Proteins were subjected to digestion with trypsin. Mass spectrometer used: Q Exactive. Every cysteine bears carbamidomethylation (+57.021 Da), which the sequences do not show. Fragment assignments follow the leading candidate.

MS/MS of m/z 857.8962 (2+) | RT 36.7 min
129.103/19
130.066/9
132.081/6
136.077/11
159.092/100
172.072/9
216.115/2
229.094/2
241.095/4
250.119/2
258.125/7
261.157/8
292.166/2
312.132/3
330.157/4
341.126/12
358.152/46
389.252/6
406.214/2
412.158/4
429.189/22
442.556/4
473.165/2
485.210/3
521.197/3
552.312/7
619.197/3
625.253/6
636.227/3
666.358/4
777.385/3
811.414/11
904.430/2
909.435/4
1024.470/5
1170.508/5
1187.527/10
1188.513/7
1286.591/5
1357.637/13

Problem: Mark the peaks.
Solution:
m/z 129.103: y1-H2O
m/z 136.077: imm. Y
m/z 159.092: imm. W
m/z 172.072: b2
m/z 258.125: internal WA
m/z 261.157: y2
m/z 292.166: internal YK
m/z 330.157: a3
m/z 341.126: b3-NH3
m/z 358.152: b3
m/z 389.252: y3
m/z 412.158: b4-NH3
m/z 429.189: b4
m/z 473.165: internal DDQN
m/z 521.197: internal DQNY
m/z 552.312: y4
m/z 666.358: y5
m/z 777.385: y6-NH3
m/z 909.435: y7
m/z 1024.470: y8
m/z 1170.508: y9-NH3
m/z 1187.527: y9
m/z 1286.591: y10
m/z 1357.637: y11

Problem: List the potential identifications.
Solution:
* NGWAVYDDQNYKNK, probability 99%

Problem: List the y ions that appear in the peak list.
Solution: y2, y3, y4, y5, y7, y8, y9, y10 and y11.

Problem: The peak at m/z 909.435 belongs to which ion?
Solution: m/z 909.435 represents y7, namely the last 7 residues (DQNYKNK), charge 1+.